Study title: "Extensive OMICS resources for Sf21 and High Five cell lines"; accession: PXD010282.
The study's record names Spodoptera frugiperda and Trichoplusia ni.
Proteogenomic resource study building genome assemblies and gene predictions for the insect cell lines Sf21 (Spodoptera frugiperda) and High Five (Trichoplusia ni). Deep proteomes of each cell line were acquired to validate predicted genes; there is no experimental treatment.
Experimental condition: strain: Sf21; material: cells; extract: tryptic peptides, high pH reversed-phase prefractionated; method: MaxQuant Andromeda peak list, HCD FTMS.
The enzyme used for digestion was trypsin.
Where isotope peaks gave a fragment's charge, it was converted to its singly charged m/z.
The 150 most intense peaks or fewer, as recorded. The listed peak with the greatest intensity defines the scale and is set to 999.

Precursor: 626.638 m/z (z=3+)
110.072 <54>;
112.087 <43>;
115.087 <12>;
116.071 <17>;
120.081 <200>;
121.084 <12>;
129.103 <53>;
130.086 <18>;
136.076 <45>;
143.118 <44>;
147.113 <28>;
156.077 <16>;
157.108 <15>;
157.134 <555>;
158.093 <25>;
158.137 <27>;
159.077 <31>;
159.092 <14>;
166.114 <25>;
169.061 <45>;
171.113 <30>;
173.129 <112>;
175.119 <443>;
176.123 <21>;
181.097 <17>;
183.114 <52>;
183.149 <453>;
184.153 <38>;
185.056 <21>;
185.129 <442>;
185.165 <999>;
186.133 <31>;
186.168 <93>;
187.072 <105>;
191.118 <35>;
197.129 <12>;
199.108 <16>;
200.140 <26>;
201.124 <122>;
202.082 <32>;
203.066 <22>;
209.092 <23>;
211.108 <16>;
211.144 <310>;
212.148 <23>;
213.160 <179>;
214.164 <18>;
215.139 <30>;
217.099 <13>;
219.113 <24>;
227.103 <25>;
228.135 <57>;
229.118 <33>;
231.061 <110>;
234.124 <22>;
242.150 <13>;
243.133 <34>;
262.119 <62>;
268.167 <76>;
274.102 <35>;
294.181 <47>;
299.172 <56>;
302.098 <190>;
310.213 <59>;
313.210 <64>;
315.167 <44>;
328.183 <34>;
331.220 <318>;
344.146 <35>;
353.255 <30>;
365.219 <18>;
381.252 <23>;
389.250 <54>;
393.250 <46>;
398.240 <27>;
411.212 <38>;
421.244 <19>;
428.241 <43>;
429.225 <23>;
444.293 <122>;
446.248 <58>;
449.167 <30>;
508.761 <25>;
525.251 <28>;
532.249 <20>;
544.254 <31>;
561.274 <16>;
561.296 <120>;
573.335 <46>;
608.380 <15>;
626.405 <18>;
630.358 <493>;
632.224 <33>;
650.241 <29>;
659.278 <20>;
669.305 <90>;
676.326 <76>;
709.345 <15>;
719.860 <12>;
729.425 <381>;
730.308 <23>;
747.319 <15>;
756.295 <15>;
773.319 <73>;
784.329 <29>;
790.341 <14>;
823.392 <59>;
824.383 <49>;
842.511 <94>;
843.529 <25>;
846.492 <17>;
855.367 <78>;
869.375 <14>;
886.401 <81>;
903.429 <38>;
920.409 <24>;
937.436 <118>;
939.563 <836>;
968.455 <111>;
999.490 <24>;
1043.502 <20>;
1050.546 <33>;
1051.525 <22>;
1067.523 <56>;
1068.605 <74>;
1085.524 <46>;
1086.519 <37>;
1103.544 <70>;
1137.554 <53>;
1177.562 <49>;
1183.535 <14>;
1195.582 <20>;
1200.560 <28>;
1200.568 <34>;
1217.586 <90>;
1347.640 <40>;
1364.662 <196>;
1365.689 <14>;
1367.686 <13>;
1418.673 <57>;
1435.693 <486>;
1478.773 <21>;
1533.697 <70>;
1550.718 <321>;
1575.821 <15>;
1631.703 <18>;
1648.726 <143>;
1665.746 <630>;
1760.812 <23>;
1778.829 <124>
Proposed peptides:
* VIDDAFNSLLNDDDRR (very strong, 99%)
PTMs: none; Molecular formula: C78H124N24O30; Bonds covered: 14 of 15; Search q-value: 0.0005; Measured neutral mass: 1876.892 Da; Order not fixed by the main ion series: N11-D12
Peak annotations: 175.12 [y1], 331.22 [y2], 166.11 [y2++], 446.25 [y3], 561.27 [y4], 790.34 [y6], 903.43 [y7], 508.76 [y8++], 1103.54 [y9], 1217.59 [y10], 1364.66 [y11], 1435.69 [y12], 1550.72 [y13], 1665.75 [y14], 1778.83 [y15], 213.16 [b2], 328.18 [b3], 157.11 [y1-H2O], 158.09 [y1-NH3], 313.21 [y2-H2O], 428.24 [y3-H2O], 429.23 [y3-NH3], 659.28 [y5-NH3], 773.32 [y6-NH3], 886.40 [y7-NH3], 999.49 [y8-NH3], 1085.52 [y9-H2O], 1200.56 [y10-NH3], 1347.64 [y11-NH3], 1418.67 [y12-NH3], 709.35 [y12-H2O++], 1533.70 [y13-NH3], 1648.73 [y14-NH3], 1760.81 [y15-H2O], 185.17 [a2], 159.08 [internal-DA-CO], 173.13 [internal-SL-CO], 183.11 [internal-SL-H2O], 187.07 [internal-DA], 191.12 [internal-AF-CO], 200.14 [internal-LN-CO], 201.12 [internal-SL], 202.08 [internal-NS], 203.07 [internal-DD-CO], 219.11 [internal-AF], 228.14 [internal-LN], 229.12 [internal-ID], 231.06 [internal-DD], 234.12 [internal-FN-CO], 262.12 [internal-FN], 302.10 [internal-DDA], 315.17 [internal-NSL], 344.15 [internal-IDD], 449.17 [internal-DDAF], 112.09 [Imm-R-NH3], 120.08 [Imm-F], 121.08 [Imm-F isotope], 176.12 [y1 isotope], 186.17 [a2 isotope], 214.16 [b2 isotope], 1086.52 [y9-H2O isotope]